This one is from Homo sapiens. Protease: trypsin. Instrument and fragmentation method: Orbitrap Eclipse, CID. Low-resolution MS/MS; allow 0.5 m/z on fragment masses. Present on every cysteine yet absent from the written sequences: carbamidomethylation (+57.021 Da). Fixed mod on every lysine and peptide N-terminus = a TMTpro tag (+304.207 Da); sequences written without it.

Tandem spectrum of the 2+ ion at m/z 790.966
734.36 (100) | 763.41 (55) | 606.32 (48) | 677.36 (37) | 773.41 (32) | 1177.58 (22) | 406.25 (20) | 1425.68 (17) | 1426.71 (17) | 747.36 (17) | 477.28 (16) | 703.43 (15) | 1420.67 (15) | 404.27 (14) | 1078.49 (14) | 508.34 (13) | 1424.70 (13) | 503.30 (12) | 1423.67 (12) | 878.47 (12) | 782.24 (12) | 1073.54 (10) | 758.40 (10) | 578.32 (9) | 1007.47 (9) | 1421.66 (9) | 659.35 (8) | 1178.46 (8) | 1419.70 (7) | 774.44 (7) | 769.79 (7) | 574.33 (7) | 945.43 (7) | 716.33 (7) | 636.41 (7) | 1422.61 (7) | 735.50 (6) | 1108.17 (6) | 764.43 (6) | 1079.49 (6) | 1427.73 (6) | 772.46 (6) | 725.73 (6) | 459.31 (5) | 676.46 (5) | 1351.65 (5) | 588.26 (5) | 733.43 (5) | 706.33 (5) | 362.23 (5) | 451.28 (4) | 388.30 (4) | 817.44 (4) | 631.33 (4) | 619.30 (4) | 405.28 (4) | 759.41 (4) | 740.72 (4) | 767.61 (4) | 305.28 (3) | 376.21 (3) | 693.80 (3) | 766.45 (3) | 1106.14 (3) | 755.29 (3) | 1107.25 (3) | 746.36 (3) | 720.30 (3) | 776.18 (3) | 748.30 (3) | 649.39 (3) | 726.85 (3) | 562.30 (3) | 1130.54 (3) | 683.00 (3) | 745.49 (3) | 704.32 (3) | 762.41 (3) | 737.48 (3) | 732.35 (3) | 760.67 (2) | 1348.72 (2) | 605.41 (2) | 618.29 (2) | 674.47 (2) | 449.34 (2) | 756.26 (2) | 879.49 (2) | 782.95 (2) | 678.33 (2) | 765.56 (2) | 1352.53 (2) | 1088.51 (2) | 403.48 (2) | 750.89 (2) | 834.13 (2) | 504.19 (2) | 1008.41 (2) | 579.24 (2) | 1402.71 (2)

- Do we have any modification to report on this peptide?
  No reportable modification.

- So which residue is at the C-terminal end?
  Lysine (K)

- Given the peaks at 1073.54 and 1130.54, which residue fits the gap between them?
  Taking the difference yields 57.00, in agreement with glycine (G), residue mass 57.02.

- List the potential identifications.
  VVAENQQGK (confidence 0.99)

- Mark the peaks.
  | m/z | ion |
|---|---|
| 1177.58 | y8 |
| 747.36 | y4-17 |
| 703.43 | b4 |
| 404.27 | b1 |
| 1078.49 | y7 |
| 508.34 | y2 |
| 503.30 | b2 |
| 878.47 | y5 |
| 782.24 | prec-18(2+) |
| 1073.54 | b7 |
| 1007.47 | y6 |
| 1178.46 | y8 iso1 |
| 574.33 | b3 |
| 945.43 | b6 |
| 636.41 | y3 |
| 1079.49 | y7 iso1 |
| 451.28 | y1 |
| 817.44 | b5 |
| 619.30 | y3-17 |
| 405.28 | b1 iso1 |
| 376.21 | a1 |
| 746.36 | y4-18 |
| 748.30 | y4-17 iso1 |
| 1130.54 | b8 |
| 704.32 | b4 iso1 |
| 879.49 | y5 iso1 |
| 1008.41 | y6 iso1 |